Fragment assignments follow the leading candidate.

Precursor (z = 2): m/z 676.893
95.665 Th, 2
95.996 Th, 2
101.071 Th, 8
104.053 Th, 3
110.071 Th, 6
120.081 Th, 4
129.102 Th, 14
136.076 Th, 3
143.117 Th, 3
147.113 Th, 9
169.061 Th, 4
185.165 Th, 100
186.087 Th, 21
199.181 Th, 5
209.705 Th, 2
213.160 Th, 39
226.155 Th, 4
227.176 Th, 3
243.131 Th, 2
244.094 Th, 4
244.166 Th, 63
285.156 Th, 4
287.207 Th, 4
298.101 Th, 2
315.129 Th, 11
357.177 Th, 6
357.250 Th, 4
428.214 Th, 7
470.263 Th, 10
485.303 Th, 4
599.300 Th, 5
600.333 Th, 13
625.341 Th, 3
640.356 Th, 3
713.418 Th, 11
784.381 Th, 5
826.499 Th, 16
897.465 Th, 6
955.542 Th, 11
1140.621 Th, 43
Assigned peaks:
* 147.113 = y1 +K
* 244.166 = y2 +P
* 357.250 = y3 +I
* 485.303 = y4 +Q
* 600.333 = y5 +D
* 713.418 = y6 +I
* 826.499 = y7 +I
* 955.542 = y8 +E
* 1140.621 = y10 +GQ
* 213.160 = b2 +LV
* 640.356 = b6
* 129.102 = y1-H2O
* 226.155 = y2-H2O
* 185.165 = a2
* 186.087 = int GQ
* 199.181 = int II-CO
* 227.176 = int II
* 243.131 = int EI
* 244.094 = int DQ
* 285.156 = int VGQ
* 315.129 = int GQE
* 357.177 = int IDQ
* 428.214 = int GQEI
* 470.263 = int IIDQ
* 101.071 = Imm-Q
Possible identities:
  LVGQEIIDQIPK (99%)
Modifications: none; Formula: C61H105N15O19; Matched intensity: 89%; Cleavages seen: 9 of 11; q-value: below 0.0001; Protein match: uroporphyrinogen-III C-methyltransferase (NVIE_027750, A0A060HUE4); Protein's organism: Nitrososphaera viennensis; Order taken from the database: L1-V2, G3-Q4

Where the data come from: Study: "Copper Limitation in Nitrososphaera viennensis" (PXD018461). This one is from Nitrososphaera viennensis EN76. The sample: strain: EN76; material: cells; treatment: copper limitation (TETA chelator); time: 13 days; extract: TRIzol protein extract. Digestion enzyme: trypsin. These spectra were measured on Q Exactive Plus. Note that fragments of known charge are reported as if singly charged.